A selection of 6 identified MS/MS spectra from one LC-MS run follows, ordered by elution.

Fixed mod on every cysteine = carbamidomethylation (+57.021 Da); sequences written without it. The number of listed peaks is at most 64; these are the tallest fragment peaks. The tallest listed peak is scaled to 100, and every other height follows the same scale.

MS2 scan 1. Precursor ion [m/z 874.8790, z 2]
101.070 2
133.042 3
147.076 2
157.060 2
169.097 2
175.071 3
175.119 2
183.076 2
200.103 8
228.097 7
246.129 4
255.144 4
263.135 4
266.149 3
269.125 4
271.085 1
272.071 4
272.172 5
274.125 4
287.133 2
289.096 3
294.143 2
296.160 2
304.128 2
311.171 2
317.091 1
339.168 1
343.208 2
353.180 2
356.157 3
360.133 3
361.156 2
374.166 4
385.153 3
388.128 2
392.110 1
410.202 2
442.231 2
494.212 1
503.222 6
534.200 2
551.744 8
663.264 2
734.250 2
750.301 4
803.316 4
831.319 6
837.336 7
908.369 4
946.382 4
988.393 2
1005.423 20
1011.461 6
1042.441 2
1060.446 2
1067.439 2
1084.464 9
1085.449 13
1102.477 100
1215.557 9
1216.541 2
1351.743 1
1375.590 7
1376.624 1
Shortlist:
1. SSAQCLPPASSCCAPR	near certain
Modified residues: only the fixed ones
Cleavages seen: 12 of 15
Ion assignments: [(101.070, "imm Q"), (133.042, "imm C(cam)"), (147.076, "a2"), (157.060, "b2-H2O"), (169.097, "internal PA"), (175.071, "b2"), (175.119, "y1"), (200.103, "internal AQ"), (228.097, "b3-H2O"), (255.144, "y2-NH3"), (266.149, "internal PPA"), (269.125, "internal SAQ-H2O"), (272.172, "y2"), (287.133, "internal SAQ"), (289.096, "internal QC"), (343.208, "y3"), (353.180, "internal PPAS"), (356.157, "b4-H2O"), (360.133, "internal AQC"), (374.166, "b4"), (494.212, "y9-H2O++"), (503.222, "y9++"), (534.200, "b5"), (551.744, "y10++"), (663.264, "y5"), (750.301, "y6"), (837.336, "y7"), (908.369, "y8"), (988.393, "y9-NH3"), (1005.423, "y9"), (1084.464, "y10-H2O"), (1085.449, "y10-NH3"), (1102.477, "y10"), (1215.557, "y11"), (1375.590, "y12")]

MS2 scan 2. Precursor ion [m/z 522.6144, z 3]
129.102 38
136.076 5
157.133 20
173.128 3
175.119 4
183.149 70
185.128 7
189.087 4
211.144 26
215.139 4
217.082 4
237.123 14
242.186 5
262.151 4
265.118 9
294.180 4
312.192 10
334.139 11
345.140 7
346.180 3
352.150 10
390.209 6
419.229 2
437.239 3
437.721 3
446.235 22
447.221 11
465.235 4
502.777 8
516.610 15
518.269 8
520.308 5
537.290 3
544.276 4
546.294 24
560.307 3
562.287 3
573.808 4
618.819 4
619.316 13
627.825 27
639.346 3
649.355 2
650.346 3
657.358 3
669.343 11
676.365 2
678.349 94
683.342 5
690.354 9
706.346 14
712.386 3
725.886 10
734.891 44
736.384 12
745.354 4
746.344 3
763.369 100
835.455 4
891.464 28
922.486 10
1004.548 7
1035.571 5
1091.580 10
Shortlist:
1. PLTYSLKGSTQQSR	near certain
Modified residues: none
Cleavages seen: 13 of 13
Ion assignments: [(136.076, "imm Y"), (175.119, "y1"), (183.149, "a2"), (189.087, "internal ST"), (211.144, "b2"), (215.139, "internal LT"), (237.123, "internal TY-CO"), (242.186, "internal LK"), (262.151, "y2"), (265.118, "internal TY"), (294.180, "b3-H2O"), (312.192, "b3"), (334.139, "internal TYS-H2O"), (352.150, "internal TYS"), (390.209, "y3"), (437.721, "y8-NH3++"), (446.235, "y8++"), (465.235, "internal LTYS"), (502.777, "y9++"), (516.610, "parent-H2O+++"), (518.269, "y4"), (537.290, "y10-H2O++"), (544.276, "b5-H2O"), (546.294, "y10++"), (562.287, "b5"), (618.819, "y11-H2O++"), (619.316, "y5"), (627.825, "y11++"), (657.358, "b6-H2O"), (669.343, "y12-H2O++"), (678.349, "y12++"), (706.346, "y6"), (725.886, "y13-H2O++"), (734.891, "y13++"), (745.354, "y7-H2O"), (746.344, "y7-NH3"), (763.369, "y7"), (891.464, "y8"), (1004.548, "y9"), (1091.580, "y10")]
Probable second peptide in the scan: ALSEQLSVSEGTKSK (3+, m/z 521.95): b2 185.128, y5 520.308, y6 649.355, y7 736.384, y8 835.455, y9 922.486, y10 1035.571

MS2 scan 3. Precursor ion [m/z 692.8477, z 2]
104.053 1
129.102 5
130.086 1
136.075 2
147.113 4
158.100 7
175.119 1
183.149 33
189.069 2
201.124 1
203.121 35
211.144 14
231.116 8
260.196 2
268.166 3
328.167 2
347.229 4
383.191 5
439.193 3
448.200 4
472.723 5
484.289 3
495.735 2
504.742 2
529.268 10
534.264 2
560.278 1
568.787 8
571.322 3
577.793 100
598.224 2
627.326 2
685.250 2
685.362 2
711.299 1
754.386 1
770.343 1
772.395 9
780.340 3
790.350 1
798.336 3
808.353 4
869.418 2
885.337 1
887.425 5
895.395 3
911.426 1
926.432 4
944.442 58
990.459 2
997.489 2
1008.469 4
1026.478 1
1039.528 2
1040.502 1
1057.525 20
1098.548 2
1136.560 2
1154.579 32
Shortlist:
1. MVPLGDSNSHSLK	near certain
Modified residues: none
Cleavages seen: 12 of 12
Ion assignments: [(104.053, "imm M"), (129.102, "y1-H2O"), (130.086, "y1-NH3"), (147.113, "y1"), (183.149, "internal PL-CO"), (201.124, "internal SL"), (203.121, "a2"), (211.144, "internal PL"), (231.116, "b2"), (260.196, "y2"), (268.166, "internal PLG"), (328.167, "b3"), (347.229, "y3"), (383.191, "internal PLGD"), (472.723, "y9++"), (484.289, "y4"), (529.268, "y10++"), (568.787, "y11-H2O++"), (571.322, "y5"), (577.793, "y11++"), (627.326, "y12++"), (685.362, "y6"), (754.386, "y7-H2O"), (772.395, "y7"), (869.418, "y8-H2O"), (887.425, "y8"), (926.432, "y9-H2O"), (944.442, "y9"), (1040.502, "y10-NH3"), (1057.525, "y10"), (1136.560, "y11-H2O"), (1154.579, "y11")]

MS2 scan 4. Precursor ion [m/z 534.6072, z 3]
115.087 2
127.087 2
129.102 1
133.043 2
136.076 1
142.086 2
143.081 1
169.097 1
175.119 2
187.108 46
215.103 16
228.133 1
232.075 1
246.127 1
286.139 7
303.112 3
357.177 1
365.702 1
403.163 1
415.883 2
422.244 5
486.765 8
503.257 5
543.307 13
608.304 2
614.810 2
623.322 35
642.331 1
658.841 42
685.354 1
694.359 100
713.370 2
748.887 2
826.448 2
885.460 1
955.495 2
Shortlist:
1. DVAACLELARPGSSR	near certain
Modified residues: only the fixed ones
Cleavages seen: 9 of 14
Ion assignments: [(115.087, "internal AA-CO"), (133.043, "imm C(cam)"), (143.081, "internal AA"), (175.119, "y1"), (187.108, "a2"), (215.103, "b2"), (232.075, "internal AC"), (286.139, "b3"), (303.112, "internal AAC"), (357.177, "b4"), (365.702, "y7++"), (403.163, "internal CLE"), (422.244, "y8++"), (486.765, "y9++"), (503.257, "y5"), (543.307, "y10++"), (614.810, "y11-NH3++"), (623.322, "y11++"), (642.331, "y6-NH3"), (658.841, "y12++"), (685.354, "y13-H2O++"), (694.359, "y13++"), (713.370, "y7-NH3"), (826.448, "y8-NH3"), (955.495, "y9-NH3")]

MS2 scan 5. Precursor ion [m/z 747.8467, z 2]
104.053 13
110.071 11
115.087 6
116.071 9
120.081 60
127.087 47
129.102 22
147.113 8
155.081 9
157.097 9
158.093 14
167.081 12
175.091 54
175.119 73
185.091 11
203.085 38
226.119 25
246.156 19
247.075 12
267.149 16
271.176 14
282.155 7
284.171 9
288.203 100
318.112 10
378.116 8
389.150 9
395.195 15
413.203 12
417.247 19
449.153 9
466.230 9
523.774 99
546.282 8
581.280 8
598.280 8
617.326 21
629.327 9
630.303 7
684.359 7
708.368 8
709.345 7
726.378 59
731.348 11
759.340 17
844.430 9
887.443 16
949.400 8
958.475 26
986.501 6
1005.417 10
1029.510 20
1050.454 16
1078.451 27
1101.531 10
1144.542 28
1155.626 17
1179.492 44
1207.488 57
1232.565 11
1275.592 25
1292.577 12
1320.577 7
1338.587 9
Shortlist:
1. AMMDAARMAEELR	near certain
Modified residues: none
Cleavages seen: 8 of 12
Ion assignments: [(104.053, "imm M"), (158.093, "y1-NH3"), (175.091, "a2"), (175.119, "y1"), (203.085, "b2"), (247.075, "internal MD"), (271.176, "y2-NH3"), (288.203, "y2"), (318.112, "internal MDA"), (378.116, "internal MMD"), (389.150, "internal MDAA"), (417.247, "y3"), (449.153, "b4"), (523.774, "y9++"), (546.282, "y4"), (581.280, "y10++"), (617.326, "y5"), (887.443, "y7-NH3"), (949.400, "b9"), (958.475, "y8-NH3"), (1029.510, "y9-NH3"), (1050.454, "a10"), (1078.451, "b10"), (1144.542, "y10-NH3"), (1179.492, "a11"), (1207.488, "b11"), (1275.592, "y11-NH3"), (1292.577, "a12"), (1320.577, "b12")]

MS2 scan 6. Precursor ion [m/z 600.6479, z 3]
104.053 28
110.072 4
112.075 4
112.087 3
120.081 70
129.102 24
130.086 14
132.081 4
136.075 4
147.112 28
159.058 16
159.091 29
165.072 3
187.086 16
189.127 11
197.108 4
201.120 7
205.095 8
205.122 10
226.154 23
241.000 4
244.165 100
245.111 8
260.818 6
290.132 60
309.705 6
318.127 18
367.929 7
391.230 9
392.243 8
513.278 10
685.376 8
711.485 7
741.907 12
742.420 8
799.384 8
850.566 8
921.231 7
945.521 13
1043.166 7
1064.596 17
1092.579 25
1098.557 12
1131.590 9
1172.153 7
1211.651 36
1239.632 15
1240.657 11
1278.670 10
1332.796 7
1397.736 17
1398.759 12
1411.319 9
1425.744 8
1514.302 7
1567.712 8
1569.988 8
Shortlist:
1. MWLQDRIATFFFPK	very likely
Modified residues: none
Cleavages seen: 5 of 13
Ion assignments: [(104.053, "imm M"), (112.087, "imm R-NH3"), (120.081, "imm F"), (129.102, "y1-H2O"), (130.086, "y1-NH3"), (147.112, "y1"), (159.091, "imm W"), (226.154, "y2-H2O"), (244.165, "y2"), (290.132, "a2"), (318.127, "b2"), (391.230, "y3"), (513.278, "internal LQDR"), (685.376, "y5"), (741.907, "y12++")]

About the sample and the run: Experimental condition: run type: standard. The fragments were produced by HCD. Material: synthetic peptides.